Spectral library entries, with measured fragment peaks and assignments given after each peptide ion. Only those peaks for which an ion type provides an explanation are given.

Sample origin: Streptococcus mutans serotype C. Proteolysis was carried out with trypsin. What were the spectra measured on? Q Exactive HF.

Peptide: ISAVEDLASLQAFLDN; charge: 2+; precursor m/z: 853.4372
120.081,1.00(F immonium) 133.061,0.47(y1) 173.128,0.14(a2) 183.113,0.20(b2-H2O) 191.117,0.23(int. AF-CO) 200.102,0.06(int. QA) 201.123,0.33(b2) 219.113,0.36(int. AF) 229.117,0.42(int. VE) 230.077,0.19(y2-H2O)
231.061,0.32(y2-NH3) 233.165,0.19(int. FL-CO) 242.150,0.19(int. LQ) 248.087,0.65(y2) 254.149,0.33(b3-H2O) 258.144,0.07(int. SAV) 261.160,0.19(int. FL) 272.160,0.18(b3) 300.155,0.07(int. AVE) 329.182,0.15(int. SLQ)
332.197,0.12(int. AFL) 343.160,0.11(y3-H2O) 344.146,0.17(y3-NH3) 347.171,0.18(int. QAF) 361.171,0.25(y3) 376.187,0.17(int. FLD) 387.189,0.07(int. SAVE) 400.218,0.21(int. ASLQ) 447.223,0.07(int. AFLD) 460.255,0.05(int. LQAF)
500.273,0.07(b5) 508.242,0.11(y4) 579.276,0.06(y5) 597.288,0.26(b6-H2O) 615.295,0.25(b6) 710.373,0.06(b7-H2O) 728.380,0.08(b7) 781.406,0.06(b8-H2O) 799.417,0.16(b8) 868.443,0.35(b9-H2O)
886.443,0.08(b9) 981.524,0.13(b10-H2O) 1198.619,0.13(b12)
Conf.: 99%

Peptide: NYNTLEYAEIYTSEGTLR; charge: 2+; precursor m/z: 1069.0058
216.098,0.09(int. NT) 250.118,0.35(a2) 278.114,0.33(b2) 446.271,0.32(y4) 493.202,0.11(b4) 662.346,0.11(y6) 763.392,0.27(y7) 926.456,0.69(y8) 1039.534,0.51(y9) 1239.615,0.80(y11)
1402.689,1.00(y12) 1531.723,0.82(y13) 1644.789,0.40(y14)
Conf.: 99%